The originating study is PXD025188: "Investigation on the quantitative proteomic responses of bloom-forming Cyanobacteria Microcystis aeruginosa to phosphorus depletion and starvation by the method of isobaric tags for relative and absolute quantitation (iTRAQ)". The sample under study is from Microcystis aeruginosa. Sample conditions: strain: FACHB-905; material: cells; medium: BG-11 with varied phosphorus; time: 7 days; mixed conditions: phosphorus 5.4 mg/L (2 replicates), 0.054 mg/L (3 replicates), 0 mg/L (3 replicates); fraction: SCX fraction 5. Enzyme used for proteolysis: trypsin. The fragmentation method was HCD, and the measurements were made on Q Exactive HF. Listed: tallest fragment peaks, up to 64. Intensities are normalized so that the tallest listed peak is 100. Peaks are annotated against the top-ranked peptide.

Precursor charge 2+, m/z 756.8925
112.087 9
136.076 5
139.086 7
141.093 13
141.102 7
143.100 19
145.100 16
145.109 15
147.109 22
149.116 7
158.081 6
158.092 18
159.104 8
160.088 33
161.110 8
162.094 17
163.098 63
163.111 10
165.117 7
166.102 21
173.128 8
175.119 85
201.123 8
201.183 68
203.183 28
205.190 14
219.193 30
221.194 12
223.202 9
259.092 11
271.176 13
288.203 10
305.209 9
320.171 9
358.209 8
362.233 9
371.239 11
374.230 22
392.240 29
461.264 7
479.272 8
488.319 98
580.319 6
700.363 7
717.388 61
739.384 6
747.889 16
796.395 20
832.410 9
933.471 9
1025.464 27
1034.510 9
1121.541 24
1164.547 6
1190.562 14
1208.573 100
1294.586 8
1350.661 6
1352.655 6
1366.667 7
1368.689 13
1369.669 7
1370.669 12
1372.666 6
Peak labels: 175.119 [y1 +R], 288.203 [y2 +L], 488.319 [y4 +LS], 717.388 [y6 +ND], 832.410 [y7 +D], 933.471 [y8 +T], 1034.510 [y9 +T], 1121.541 [y10 +S], 392.240 [b1 +(+304.21)-S], 479.272 [b2 +S], 580.319 [b3 +T], 796.395 [b5 +TD], 1025.464 [b7 +ND], 158.092 [y1-17], 271.176 [y2-17], 358.209 [y3-17], 700.363 [y6-17], 461.264 [b2-18], 1208.573 [b9-17], 747.889 [precursor-18^2], 173.128 [int LS-28], 201.123 [int LS], 112.087 [imm(R-17)], 305.209 [whole tag]
Peptide call: (+304.21)-SSTTDNDLSLR (prob. 99%)
Modifications: an iTRAQ 8-plex tag on the N-terminus
Theoretical neutral mass: 1511.7734 Da
Mass error: -2.0 ppm
Cleavages seen: 8 of 10
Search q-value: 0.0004
Species: Microcystis aeruginosa
Observed mass: 1511.770 Da
Residues whose order the peaks leave open: N6-D7, L8-S9